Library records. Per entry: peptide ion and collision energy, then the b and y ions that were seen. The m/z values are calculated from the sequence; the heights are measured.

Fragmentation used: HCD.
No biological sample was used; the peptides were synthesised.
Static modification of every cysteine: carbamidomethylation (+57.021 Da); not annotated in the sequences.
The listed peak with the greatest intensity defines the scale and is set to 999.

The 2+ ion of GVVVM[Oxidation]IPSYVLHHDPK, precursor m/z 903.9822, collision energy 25
{147.1128, 30} = y(1)
{244.1656, 609} = y(2)
{256.1656, 190} = b(3)
{355.2340, 90} = b(4)
{359.1925, 30} = y(3)
{496.2514, 70} = y(4)
{502.2694, 230} = b(5)
{615.3535, 320} = b(6)
{633.3104, 90} = y(5)
{712.4062, 40} = b(7)
{726.8688, 110} = y(12)++
{746.3944, 60} = y(6)
{776.4030, 250} = y(13)++
{782.4030, 110} = b(14)++
{825.9373, 110} = y(14)++
{1095.5582, 30} = y(9)
{1192.6110, 999} = y(10)
{1305.6949, 120} = y(11)
{1311.7130, 40} = b(12)
{1448.7719, 30} = b(13)
{1452.7303, 140} = y(12)
{1551.7988, 40} = y(13)
{1563.7988, 410} = b(14)

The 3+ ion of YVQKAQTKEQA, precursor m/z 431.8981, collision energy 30
{218.1135, 266} = y(2)
{263.1390, 400} = b(2)
{391.1976, 67} = b(3)
{452.2484, 466} = y(8)++
{475.2511, 266} = y(4)
{516.2776, 533} = y(9)++
{565.8118, 999} = y(10)++
{576.2988, 533} = y(5)
{704.3574, 266} = y(6)
{775.3945, 866} = y(7)
{903.4894, 599} = y(8)

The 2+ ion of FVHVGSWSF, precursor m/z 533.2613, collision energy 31
{166.0863, 999} = y(1)
{247.1441, 20} = b(2)
{253.1183, 619} = y(2)
{384.2030, 310} = b(3)
{450.7218, 40} = b(8)++
{483.2714, 200} = b(4)
{540.2929, 80} = b(5)
{627.3250, 210} = b(6)
{813.4042, 180} = b(7)
{819.3784, 40} = y(7)
{900.4363, 230} = b(8)
{918.4468, 80} = y(8)

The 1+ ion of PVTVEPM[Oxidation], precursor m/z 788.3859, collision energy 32
{166.0532, 230} = y(1)
{197.1284, 160} = b(2)
{263.1060, 999} = y(2)
{298.1761, 380} = b(3)
{392.1486, 30} = y(3)
{397.2445, 160} = b(4)
{526.2871, 300} = b(5)
{623.3399, 20} = b(6)

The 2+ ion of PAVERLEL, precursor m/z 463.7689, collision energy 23
{132.1019, 120} = y(1)
{169.0972, 609} = b(2)
{268.1656, 120} = b(3)
{333.7003, 40} = b(6)++
{379.7240, 10} = y(6)++
{397.2082, 30} = b(4)
{398.2216, 579} = b(7)++
{530.3297, 70} = y(4)
{553.3093, 30} = b(5)
{659.3723, 330} = y(5)
{666.3933, 60} = b(6)
{758.4407, 999} = y(6)
{795.4359, 130} = b(7)
{829.4778, 699} = y(7)